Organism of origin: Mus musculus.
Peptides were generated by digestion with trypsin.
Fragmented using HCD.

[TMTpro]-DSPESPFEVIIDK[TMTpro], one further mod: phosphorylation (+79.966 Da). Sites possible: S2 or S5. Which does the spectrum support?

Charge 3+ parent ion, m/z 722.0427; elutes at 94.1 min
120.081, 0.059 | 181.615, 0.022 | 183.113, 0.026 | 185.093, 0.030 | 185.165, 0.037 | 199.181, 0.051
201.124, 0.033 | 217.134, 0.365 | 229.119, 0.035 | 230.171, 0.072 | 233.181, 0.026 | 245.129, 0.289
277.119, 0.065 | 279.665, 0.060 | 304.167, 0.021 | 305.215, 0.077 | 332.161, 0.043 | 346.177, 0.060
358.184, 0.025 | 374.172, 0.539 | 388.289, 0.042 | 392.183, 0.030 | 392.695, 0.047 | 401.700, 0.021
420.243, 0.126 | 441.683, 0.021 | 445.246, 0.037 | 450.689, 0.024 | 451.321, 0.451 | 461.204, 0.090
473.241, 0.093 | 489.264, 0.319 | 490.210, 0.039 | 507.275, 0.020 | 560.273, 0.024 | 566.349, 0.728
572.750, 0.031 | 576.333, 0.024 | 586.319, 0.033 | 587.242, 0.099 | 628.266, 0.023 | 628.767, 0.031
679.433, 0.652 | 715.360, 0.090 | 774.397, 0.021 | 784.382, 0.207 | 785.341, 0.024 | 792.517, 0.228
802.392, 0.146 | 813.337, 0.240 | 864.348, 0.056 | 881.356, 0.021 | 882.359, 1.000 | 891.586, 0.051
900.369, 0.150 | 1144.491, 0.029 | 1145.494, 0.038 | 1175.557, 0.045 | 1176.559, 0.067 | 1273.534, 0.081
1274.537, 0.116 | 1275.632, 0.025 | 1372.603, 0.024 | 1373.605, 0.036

S2 is the site: [TMTpro]-DS[Phospho]PESPFEVIIDK[TMTpro]. Localization to S2 is in line with b2 at 587.242 and b4 at 813.337; localization to S5 is not.

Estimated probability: 99%
Fragment matches:
y1: 451.321
y2: 566.349
y3: 679.433
y4: 792.517
y5: 891.586
b1: 420.243
b2: 587.242
b4: 813.337
b5: 900.369
b7: 1144.491
b8: 1273.534
b9: 1372.603
b2-H3PO4: 489.264
b3-H3PO4: 586.319
b4-H3PO4: 715.360
b5-H3PO4: 802.392
b5-H2O: 882.359
b8-H3PO4: 1175.557
a4: 785.341
int. SP: 185.093
int. EV-CO: 201.124
int. PF-CO: 217.134
int. EV: 229.119
int. PF: 245.129
int. FE: 277.119
int. SPF: 332.161
int. PFE: 374.172
int. ESPF: 461.204
int. PFEV: 473.241
immonium F: 120.081
tag ion: 305.215
b7 iso1: 1145.494
b8 iso1: 1274.537
b9 iso1: 1373.605